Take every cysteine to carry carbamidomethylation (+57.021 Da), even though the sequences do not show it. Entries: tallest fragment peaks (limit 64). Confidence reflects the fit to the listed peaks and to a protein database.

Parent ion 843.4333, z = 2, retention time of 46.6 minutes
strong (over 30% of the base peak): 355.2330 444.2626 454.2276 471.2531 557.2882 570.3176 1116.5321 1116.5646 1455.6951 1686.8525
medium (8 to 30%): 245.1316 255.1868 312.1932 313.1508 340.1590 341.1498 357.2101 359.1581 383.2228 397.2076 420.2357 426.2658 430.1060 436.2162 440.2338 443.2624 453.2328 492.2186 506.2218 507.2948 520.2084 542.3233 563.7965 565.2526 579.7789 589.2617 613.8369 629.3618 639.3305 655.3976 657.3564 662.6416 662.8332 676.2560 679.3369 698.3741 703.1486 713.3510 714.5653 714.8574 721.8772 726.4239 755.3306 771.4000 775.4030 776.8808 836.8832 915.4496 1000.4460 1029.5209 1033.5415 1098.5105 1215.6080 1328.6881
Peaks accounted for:
y(8): 915.4496
y(10) +GG: 1029.5209
y(11) +S: 1116.5321
y(12) +V: 1215.6080
y(13) +I: 1328.6881
y(14) 2+ +N: 721.8772
b(5): 471.2531
b(6) +V: 570.3176
b(7) +S: 657.3564
b(9) +GG: 771.4000
b(14) 2+: 662.8332
b(15) +M: 1455.6951
y(11)-H2O: 1098.5105
y(14)-NH3 2+: 713.3510
b(4)-H2O: 340.1590
b(4)-NH3: 341.1498
b(5)-NH3: 454.2276
a(5): 443.2624
a(7): 629.3618
Matches: {"SGVNIVSGGTDSHLMLV": "near certain, 99%"}
Mods: none | Calculated monoisotopic mass: 1684.8454 Da | Precursor error: +3.9 ppm | Explained intensity: 42% | Bond coverage: 8 of 16 | Source protein: Serine hydroxymethyltransferase (glyA, Q9A8J6) | Location: 311-327 | Precursor neutral mass: 1684.852 Da

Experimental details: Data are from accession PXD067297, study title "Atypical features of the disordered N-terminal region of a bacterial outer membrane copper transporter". Sample species: Caulobacter vibrioides NA1000. Sample details: strain: NA1000; medium: PYE. enzyme=trypsin. Instrument used: timsTOF Pro.